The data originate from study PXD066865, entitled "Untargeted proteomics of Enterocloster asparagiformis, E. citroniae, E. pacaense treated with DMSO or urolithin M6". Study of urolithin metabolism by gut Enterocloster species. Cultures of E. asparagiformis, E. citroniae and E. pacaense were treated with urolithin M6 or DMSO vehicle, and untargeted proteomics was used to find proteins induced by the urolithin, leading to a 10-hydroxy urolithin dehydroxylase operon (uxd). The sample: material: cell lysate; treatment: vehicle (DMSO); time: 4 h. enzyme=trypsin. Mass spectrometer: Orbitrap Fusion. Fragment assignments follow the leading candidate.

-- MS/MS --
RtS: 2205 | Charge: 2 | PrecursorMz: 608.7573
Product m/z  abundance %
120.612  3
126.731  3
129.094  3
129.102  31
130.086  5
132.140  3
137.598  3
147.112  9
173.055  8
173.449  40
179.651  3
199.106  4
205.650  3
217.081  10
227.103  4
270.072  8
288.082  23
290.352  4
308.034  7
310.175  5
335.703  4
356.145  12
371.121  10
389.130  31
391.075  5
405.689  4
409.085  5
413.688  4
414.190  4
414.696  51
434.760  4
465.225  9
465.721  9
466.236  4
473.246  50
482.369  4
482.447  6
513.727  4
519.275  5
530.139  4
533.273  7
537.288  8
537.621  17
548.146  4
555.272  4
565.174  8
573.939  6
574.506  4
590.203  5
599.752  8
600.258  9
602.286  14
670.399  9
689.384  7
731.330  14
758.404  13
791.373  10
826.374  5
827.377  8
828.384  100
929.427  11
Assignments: 473.25 [y5] | 602.29 [y6 +E] | 731.33 [y7 +E] | 828.38 [y8 +P] | 414.70 [y8++] | 929.43 [y9 +T] | 173.06 [b2 +DG] | 288.08 [b3 +D] | 389.13 [b4 +T] | 405.69 [y8-H2O++] | 513.73 [y10-H2O++] | 270.07 [b3-H2O] | 371.12 [b4-H2O] | 599.75 [p-H2O++] | 199.11 [TP internal] | 217.08 [DT internal] | 227.10 [PE internal] | 356.15 [PEE internal] | 600.26 [p-H2O++ isotope]
Match: DGDTPEEPGGSR
Estimated confidence: near certain, 99%
PTMs: none; Formula: C47H73N15O23; Mass error: -0.3 ppm; Matched intensity: 55%; Bonds covered: 6 of 11; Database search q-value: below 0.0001; Observed mass: 1215.500 Da